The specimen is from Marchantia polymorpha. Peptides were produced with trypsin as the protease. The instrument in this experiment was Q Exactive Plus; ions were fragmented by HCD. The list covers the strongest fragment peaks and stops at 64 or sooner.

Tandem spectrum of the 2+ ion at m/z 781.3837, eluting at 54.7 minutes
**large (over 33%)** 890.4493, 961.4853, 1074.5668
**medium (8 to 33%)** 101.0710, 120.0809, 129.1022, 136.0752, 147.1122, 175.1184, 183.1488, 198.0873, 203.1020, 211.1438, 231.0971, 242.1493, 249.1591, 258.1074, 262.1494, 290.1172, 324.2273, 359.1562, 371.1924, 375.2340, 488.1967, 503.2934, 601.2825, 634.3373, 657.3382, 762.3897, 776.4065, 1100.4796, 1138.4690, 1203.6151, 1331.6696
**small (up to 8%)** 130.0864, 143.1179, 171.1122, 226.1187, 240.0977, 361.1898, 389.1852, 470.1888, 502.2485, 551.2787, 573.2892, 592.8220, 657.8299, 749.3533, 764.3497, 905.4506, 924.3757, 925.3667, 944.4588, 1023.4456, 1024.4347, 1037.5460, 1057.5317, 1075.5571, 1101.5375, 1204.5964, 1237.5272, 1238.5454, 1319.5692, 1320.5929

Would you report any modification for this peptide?
None.

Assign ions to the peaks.
* 175.1184 = y1 +R
* 262.1494 = y2 +S
* 375.2340 = y3 +I
* 503.2934 = y4 +Q
* 634.3373 = y5 +M
* 762.3897 = y6 +Q
* 890.4493 = y7 +Q
* 961.4853 = y8 +A
* 1074.5668 = y9 +I
* 1203.6151 = y10 +E
* 1331.6696 = y11 +Q
* 231.0971 = b2 +TE
* 359.1562 = b3 +Q
* 488.1967 = b4 +E
* 601.2825 = b5 +I
* 944.4588 = y8-NH3
* 657.3382 = y11-H2O(2+)
* 657.8299 = y11-NH3(2+)
* 470.1888 = b4-H2O
* 203.1020 = a2
* 573.2892 = a5
* 240.0977 = internal-EQ-H2O
* 242.1493 = internal-QI
* 258.1074 = internal-EQ
* 371.1924 = internal-QEI
* 101.0710 = immonium Q

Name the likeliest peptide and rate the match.
1. TEQEIAQQMQISR [firm]

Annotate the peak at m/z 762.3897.
Assignment for m/z 762.3897: y6, i.e. the last 6 residues (QMQISR), charge 1+.

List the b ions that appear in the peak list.
b2, b3, b4 and b5.

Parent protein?
Matrin-type domain-containing protein (AXG93_2779s1170, A0A176W3H3), residues 315 to 327.